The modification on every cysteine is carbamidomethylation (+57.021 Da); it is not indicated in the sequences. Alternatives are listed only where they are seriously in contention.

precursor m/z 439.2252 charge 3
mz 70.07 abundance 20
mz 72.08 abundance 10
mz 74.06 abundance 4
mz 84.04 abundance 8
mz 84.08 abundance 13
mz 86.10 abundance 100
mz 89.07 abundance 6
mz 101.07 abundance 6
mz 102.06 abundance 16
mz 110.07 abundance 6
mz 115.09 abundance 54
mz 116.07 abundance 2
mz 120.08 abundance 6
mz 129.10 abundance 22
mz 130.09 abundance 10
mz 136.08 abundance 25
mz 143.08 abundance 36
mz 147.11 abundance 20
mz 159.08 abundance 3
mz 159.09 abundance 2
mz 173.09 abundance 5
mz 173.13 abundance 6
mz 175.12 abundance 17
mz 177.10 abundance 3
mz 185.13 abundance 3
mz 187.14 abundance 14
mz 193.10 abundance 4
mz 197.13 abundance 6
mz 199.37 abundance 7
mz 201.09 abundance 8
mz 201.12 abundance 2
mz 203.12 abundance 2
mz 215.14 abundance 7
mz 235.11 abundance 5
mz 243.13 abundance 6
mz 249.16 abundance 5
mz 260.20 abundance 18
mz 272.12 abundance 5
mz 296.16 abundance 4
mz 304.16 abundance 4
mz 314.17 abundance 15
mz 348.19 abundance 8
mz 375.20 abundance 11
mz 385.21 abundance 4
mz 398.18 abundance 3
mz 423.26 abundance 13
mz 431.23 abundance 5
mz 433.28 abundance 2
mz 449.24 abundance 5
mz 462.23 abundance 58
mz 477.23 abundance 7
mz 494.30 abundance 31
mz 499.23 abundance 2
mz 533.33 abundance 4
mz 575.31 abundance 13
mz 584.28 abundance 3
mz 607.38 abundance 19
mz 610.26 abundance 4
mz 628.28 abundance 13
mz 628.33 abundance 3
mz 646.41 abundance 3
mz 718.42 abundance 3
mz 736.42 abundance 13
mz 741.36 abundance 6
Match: M[Oxidation]IHTELLSAER
Match confidence: firm, 99%
Modified residues: oxidation on M1 | Molecular formula: C55H94N16O19S | Calculated monoisotopic mass: 1314.6602 Da | Mass error: -4.9 ppm | Bond coverage: 8 of 10 | Protein match: Ig-like domain-containing protein (A0A5K4FAN4) | Protein positions: 497-507
What each peak is:
mz 70.07 abundance 20 annotation n/a
mz 72.08 abundance 10 annotation n/a
mz 74.06 abundance 4 annotation imm(T)
mz 84.04 abundance 8 annotation imm(E-H2O)
mz 84.08 abundance 13 annotation n/a
mz 86.10 abundance 100 annotation imm(L/I)
mz 89.07 abundance 6 annotation n/a
mz 101.07 abundance 6 annotation n/a
mz 102.06 abundance 16 annotation imm(E)
mz 110.07 abundance 6 annotation imm(H)
mz 115.09 abundance 54 annotation n/a
mz 116.07 abundance 2 annotation n/a
mz 120.08 abundance 6 annotation n/a
mz 129.10 abundance 22 annotation n/a
mz 130.09 abundance 10 annotation n/a
mz 136.08 abundance 25 annotation n/a
mz 143.08 abundance 36 annotation n/a
mz 147.11 abundance 20 annotation n/a
mz 159.08 abundance 3 annotation n/a
mz 159.09 abundance 2 annotation n/a
mz 173.09 abundance 5 annotation n/a
mz 173.13 abundance 6 annotation n/a
mz 175.12 abundance 17 annotation y1
mz 177.10 abundance 3 annotation n/a
mz 185.13 abundance 3 annotation n/a
mz 187.14 abundance 14 annotation n/a
mz 193.10 abundance 4 annotation n/a
mz 197.13 abundance 6 annotation b2-CH4SO
mz 199.37 abundance 7 annotation n/a
mz 201.09 abundance 8 annotation n/a
mz 201.12 abundance 2 annotation n/a
mz 203.12 abundance 2 annotation n/a
mz 215.14 abundance 7 annotation n/a
mz 235.11 abundance 5 annotation n/a
mz 243.13 abundance 6 annotation n/a
mz 249.16 abundance 5 annotation n/a
mz 260.20 abundance 18 annotation n/a
mz 272.12 abundance 5 annotation n/a
mz 296.16 abundance 4 annotation n/a
mz 304.16 abundance 4 annotation y2
mz 314.17 abundance 15 annotation n/a
mz 348.19 abundance 8 annotation n/a
mz 375.20 abundance 11 annotation y3
mz 385.21 abundance 4 annotation n/a
mz 398.18 abundance 3 annotation b3
mz 423.26 abundance 13 annotation n/a
mz 431.23 abundance 5 annotation n/a
mz 433.28 abundance 2 annotation n/a
mz 449.24 abundance 5 annotation n/a
mz 462.23 abundance 58 annotation y4
mz 477.23 abundance 7 annotation n/a
mz 494.30 abundance 31 annotation n/a
mz 499.23 abundance 2 annotation b4
mz 533.33 abundance 4 annotation n/a
mz 575.31 abundance 13 annotation y5
mz 584.28 abundance 3 annotation n/a
mz 607.38 abundance 19 annotation n/a
mz 610.26 abundance 4 annotation b5-H2O
mz 628.28 abundance 13 annotation b5
mz 628.33 abundance 3 annotation n/a
mz 646.41 abundance 3 annotation n/a
mz 718.42 abundance 3 annotation n/a
mz 736.42 abundance 13 annotation n/a
mz 741.36 abundance 6 annotation b6
Further peaks fit a co-eluting peptide: AAEIAYIK (2+), giving b2 143.08, y1 147.11, y2 260.20, b3 272.12, b4 385.21, y3 423.26, y4 494.30, y5 607.38, y6 736.42

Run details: Taxonomy: Schistosoma mansoni. Conditions of this sample: material: esophageal fragment of adult worm; time: adult, 45 days after mouse infection. Protease: trypsin. The peptides were measured on Q Exactive HF.